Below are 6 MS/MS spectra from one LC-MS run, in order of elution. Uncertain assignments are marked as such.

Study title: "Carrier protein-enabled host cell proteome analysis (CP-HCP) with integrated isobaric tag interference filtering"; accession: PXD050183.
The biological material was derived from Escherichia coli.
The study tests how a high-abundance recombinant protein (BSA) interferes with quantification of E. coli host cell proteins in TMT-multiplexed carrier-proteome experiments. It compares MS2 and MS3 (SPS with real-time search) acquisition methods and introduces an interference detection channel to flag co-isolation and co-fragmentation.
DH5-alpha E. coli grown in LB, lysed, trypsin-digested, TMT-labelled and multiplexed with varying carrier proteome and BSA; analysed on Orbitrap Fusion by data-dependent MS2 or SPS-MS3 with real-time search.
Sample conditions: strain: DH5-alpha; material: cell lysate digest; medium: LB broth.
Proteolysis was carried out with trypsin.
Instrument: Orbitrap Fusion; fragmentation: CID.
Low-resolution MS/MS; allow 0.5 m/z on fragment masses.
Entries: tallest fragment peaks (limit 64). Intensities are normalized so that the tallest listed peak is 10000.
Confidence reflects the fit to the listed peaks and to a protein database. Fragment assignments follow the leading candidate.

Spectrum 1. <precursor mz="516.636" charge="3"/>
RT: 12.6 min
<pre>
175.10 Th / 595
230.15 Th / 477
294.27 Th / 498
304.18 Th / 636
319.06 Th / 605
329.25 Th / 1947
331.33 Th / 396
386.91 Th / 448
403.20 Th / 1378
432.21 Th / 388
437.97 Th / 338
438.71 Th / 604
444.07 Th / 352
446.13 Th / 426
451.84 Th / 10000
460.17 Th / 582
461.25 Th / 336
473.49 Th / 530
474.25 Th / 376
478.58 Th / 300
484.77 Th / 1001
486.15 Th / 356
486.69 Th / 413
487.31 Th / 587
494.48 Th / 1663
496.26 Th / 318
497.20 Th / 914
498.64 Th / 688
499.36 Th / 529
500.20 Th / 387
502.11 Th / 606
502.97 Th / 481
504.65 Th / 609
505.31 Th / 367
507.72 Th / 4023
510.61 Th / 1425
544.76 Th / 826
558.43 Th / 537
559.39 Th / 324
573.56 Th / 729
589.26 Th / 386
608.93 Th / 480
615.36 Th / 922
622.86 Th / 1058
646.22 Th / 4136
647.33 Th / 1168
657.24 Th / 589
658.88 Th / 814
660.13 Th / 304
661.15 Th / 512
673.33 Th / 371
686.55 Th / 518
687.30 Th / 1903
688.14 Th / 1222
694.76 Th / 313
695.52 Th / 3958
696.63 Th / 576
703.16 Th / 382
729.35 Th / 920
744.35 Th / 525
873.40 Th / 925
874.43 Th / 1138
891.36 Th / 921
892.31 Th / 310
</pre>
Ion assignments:
175.10: y1+
304.18: y2+
403.20: y3+
451.84: b4++
460.17: y4+
510.61: precursor-H2O+++
544.76: b6++
589.26: y5+
622.86: b8++
646.22: y6+
647.33: y6+ M+1
687.30: b9++
Possible sequences:
1. (+229.16)-K(+229.16)ISN(+0.98)GEGVER, probability 99%
Theoretical neutral mass: 1546.8721 Da; Backbone bonds with an ion: 6 of 9; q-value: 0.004; Organism: Escherichia coli; Stretches of unproven order: K1-N4

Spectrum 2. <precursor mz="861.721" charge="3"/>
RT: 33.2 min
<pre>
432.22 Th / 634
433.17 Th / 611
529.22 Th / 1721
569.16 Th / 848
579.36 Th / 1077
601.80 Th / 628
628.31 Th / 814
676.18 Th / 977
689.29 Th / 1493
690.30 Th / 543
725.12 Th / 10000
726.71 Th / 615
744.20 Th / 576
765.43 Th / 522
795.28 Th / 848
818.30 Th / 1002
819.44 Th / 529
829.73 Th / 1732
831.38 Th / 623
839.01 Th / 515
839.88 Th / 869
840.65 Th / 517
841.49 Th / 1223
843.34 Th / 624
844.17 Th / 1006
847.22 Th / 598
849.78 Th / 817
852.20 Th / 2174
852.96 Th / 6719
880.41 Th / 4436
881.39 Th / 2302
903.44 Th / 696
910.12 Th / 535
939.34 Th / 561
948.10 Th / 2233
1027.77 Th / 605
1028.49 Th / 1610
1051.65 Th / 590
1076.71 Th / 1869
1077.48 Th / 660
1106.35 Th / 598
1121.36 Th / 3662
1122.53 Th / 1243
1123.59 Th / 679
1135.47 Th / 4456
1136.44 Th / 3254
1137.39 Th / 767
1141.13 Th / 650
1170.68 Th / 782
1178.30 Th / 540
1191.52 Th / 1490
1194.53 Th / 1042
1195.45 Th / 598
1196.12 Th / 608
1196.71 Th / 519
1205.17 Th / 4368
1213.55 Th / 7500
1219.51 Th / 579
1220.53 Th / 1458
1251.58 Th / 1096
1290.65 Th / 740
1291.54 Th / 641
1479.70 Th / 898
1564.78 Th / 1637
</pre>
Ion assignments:
432.22: y3+
529.22: b3+
601.80: b10++
628.31: b4+
689.29: y5+
690.30: y5+ M+1
725.12: b12++
765.43: b5+
818.30: y6+
819.44: y6+ M+1
841.49: y14++
910.12: y15++
948.10: b15++
1027.77: y17++
1076.71: b17++
1121.36: y19++
1135.47: y8+
1136.44: y8+ M+1
1196.12: b19-H2O++
1205.17: b19++
Possible sequences:
1. (+229.16)-IGEVHDGAATMDWMEQEQER and a sodium ion in place of a proton (+21.982 Da), position not fixed by the fragments, probability 90%
Organism: Escherichia coli

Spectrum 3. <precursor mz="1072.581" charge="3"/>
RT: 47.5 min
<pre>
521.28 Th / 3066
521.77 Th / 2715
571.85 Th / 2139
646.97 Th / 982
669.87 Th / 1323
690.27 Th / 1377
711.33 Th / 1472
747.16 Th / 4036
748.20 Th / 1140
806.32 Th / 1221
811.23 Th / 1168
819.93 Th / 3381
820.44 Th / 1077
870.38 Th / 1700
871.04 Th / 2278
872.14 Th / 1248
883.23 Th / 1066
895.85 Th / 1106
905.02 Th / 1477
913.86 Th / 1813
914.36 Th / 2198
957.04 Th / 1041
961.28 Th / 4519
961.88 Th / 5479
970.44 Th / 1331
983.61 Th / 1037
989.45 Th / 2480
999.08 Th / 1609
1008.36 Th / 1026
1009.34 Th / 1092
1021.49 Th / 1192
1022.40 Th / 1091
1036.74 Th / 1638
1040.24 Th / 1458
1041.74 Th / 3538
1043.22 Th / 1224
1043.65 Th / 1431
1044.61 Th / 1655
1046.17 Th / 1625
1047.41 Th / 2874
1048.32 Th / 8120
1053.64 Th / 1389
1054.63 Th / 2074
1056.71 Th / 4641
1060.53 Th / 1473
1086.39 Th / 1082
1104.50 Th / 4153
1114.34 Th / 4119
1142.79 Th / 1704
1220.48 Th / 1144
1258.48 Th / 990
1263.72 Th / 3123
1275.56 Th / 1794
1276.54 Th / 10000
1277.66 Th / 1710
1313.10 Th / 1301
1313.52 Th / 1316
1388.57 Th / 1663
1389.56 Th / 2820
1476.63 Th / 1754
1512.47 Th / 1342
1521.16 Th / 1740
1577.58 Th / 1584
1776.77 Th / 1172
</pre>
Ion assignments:
521.28: b5++
571.85: b6++
669.87: b8++
690.27: y6+
819.93: b11++
870.38: b12++
905.02: b13-H2O++
913.86: b13++
970.44: b14++
989.45: y9+
999.08: b15++
1041.74: b5+
1056.71: b16++
1104.50: y10+
1114.34: b17++
1142.79: b18++
1258.48: y12-H2O+ or y24++
1263.72: b20++
1276.54: y12+
1277.66: y12+ M+1
1313.52: b21++
1389.56: y13+
1476.63: y14+
1512.47: b25-H2O++
1521.16: b25++
1577.58: y15+
1776.77: y17+
Possible sequences:
1. (+229.16)-K(+229.16)LPEDTPVTAQTSIGDN(+0.98)GEIVESTVR, probability 99%
Theoretical neutral mass: 3214.6975 Da; Backbone bonds with an ion: 15 of 25; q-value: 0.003; Organism: Escherichia coli; Stretches of unproven order: K1-D5, P7-V8, A10-Q11, E19-I20, E22-V25

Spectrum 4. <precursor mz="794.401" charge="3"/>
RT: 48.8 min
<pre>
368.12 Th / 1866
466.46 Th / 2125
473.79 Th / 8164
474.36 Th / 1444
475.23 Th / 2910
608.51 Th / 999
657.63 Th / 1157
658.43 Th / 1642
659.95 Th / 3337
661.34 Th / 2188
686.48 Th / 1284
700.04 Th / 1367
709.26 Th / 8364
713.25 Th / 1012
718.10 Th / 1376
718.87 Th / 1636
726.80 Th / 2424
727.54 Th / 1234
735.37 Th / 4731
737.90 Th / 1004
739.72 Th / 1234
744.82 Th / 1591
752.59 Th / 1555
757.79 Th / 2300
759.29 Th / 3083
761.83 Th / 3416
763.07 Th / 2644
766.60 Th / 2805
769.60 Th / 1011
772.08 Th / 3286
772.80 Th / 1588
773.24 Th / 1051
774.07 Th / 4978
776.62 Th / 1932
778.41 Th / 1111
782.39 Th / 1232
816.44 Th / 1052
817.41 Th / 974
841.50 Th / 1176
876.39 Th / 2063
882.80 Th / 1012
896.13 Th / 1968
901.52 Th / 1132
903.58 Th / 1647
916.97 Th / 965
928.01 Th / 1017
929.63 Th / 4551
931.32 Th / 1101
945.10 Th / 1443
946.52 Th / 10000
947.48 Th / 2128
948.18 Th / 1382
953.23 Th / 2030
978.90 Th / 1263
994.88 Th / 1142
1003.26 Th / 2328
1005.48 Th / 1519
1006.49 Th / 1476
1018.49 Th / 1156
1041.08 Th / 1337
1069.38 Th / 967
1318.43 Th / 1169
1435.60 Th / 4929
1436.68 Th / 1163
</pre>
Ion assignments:
368.12: y4++
473.79: y6++
475.23: y2+
659.95: y10++ or b15-H2O++
709.26: b16-H2O++
735.37: y4+
757.79: b17-H2O++
761.83: y12++
946.52: y6+
947.48: y6+ M+1
1435.60: b16+
1436.68: b16+ M+1
Possible sequences:
1. AEGGTGDAISGFEGSVPNPYVK(+229.16), probability 85%
2. none of these, probability 15%
Theoretical neutral mass: 2380.1750 Da; Backbone bonds with an ion: 4 of 21; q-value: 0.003; Organism: Escherichia coli; Stretches of unproven order: A1-S10, G11-V16, P17-N18, P19-Y20, V21-K22

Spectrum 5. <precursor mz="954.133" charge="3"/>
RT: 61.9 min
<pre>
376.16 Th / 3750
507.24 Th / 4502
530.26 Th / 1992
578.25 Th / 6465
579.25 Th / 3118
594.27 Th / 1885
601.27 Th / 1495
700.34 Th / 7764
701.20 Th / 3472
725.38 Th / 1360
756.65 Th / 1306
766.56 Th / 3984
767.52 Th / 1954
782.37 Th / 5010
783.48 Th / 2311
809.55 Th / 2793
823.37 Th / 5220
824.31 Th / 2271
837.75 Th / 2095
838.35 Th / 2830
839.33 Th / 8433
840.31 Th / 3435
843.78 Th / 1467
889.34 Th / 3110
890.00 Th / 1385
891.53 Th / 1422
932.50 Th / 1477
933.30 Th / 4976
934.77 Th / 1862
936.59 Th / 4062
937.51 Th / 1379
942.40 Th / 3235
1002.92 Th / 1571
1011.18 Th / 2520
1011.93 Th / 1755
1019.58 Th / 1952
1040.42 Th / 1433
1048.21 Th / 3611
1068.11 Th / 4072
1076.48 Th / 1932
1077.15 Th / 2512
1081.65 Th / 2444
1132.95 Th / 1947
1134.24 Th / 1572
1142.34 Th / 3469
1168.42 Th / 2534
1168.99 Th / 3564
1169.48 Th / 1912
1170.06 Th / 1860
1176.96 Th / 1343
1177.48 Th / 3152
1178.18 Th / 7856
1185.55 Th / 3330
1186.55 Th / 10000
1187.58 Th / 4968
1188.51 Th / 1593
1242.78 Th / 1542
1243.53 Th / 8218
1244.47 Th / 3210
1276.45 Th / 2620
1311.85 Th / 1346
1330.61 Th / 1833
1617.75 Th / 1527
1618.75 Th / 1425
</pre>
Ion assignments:
376.16: y1+
507.24: y2+
530.26: b3+
578.25: y3+
579.25: y3+ M+1
601.27: b4+
700.34: b5+
701.20: b5+ M+1
725.38: y4+
782.37: y5+
783.48: y5+ M+1
809.55: b15++ or y13++
838.35: y14++
839.33: y6+
840.31: y6+ M+1
889.34: b16++
1011.93: b18++
1040.42: b19++
1132.95: b21-H2O++
1142.34: b21++
1177.48: b22++
1186.55: b10+
1187.58: b10+ M+1
1243.53: y9+ or b11+
1330.61: b12+
1617.75: b15+ or y13+
Possible sequences:
1. (+229.16)-N(+0.98)GQAVGTNTIGSSEAC(+57.02)MLGGM(+15.99)AMK(+229.16), probability 80%
2. (+229.16)-NGQAVGTN(+0.98)TIGSSEAC(+57.02)M(+15.99)LGGMAMK(+229.16), probability 10%
3. (+229.16)-NGQ(+0.98)AVGTNTIGSSEAC(+57.02)MLGGM(+15.99)AMK(+229.16), probability 5%
Too few site-determining ions to place the modification firmly.

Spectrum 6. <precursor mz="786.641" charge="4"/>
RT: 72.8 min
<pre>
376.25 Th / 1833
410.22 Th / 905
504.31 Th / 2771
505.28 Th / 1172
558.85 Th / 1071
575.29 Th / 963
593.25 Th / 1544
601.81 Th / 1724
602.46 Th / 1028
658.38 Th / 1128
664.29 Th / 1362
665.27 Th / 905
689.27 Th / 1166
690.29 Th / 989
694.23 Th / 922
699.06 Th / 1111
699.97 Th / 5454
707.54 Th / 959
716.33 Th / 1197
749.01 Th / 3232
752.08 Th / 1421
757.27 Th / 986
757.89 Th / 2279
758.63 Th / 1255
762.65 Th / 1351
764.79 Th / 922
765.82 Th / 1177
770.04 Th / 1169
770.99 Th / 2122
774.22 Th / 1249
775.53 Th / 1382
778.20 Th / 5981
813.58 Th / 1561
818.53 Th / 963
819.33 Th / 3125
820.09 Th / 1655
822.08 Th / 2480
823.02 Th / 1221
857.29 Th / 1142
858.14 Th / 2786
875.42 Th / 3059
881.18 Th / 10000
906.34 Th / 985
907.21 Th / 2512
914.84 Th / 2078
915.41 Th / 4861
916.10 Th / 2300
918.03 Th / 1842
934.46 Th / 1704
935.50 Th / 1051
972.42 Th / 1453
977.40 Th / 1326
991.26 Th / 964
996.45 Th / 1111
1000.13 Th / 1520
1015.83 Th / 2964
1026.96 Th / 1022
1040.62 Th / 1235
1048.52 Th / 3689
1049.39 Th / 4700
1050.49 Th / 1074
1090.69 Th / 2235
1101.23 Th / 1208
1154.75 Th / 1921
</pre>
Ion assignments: none made
Possible sequences: no peptide assigned